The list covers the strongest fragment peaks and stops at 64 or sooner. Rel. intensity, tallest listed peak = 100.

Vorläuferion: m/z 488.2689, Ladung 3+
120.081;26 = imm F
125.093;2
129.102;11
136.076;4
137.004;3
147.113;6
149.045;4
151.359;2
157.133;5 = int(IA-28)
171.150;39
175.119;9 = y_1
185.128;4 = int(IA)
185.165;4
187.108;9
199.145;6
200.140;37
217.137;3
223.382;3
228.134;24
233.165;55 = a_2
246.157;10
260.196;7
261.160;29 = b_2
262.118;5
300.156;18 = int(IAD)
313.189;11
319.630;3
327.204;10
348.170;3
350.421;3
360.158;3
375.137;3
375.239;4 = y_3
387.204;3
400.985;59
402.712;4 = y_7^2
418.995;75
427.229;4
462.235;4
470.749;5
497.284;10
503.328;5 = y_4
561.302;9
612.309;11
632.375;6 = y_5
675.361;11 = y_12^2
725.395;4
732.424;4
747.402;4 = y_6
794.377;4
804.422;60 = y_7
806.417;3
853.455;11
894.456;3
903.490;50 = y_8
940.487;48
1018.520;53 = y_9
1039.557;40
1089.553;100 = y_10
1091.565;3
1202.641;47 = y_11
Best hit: IFIADVGDEKSLR
Posterior probability: 0.99
Modified residues: none | Monoisotopic mass: 1461.7827 Da | Precursor error: +1.5 ppm | Explained intensity: 49% | Cleavages seen: 11 of 12 | Protein's organism: Trichoplusia ni | Observed mass: 1461.785 Da | Order not shown by the fragments: S11-L12

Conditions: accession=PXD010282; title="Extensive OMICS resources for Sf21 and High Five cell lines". The study's record names Spodoptera frugiperda and Trichoplusia ni. Conditions of this sample: strain: High Five; material: cells; extract: tryptic peptides, high pH reversed-phase prefractionated; method: MaxQuant Andromeda peak list, HCD FTMS. The peptides come from proteins digested with trypsin. Note that fragments of known charge are reported as if singly charged.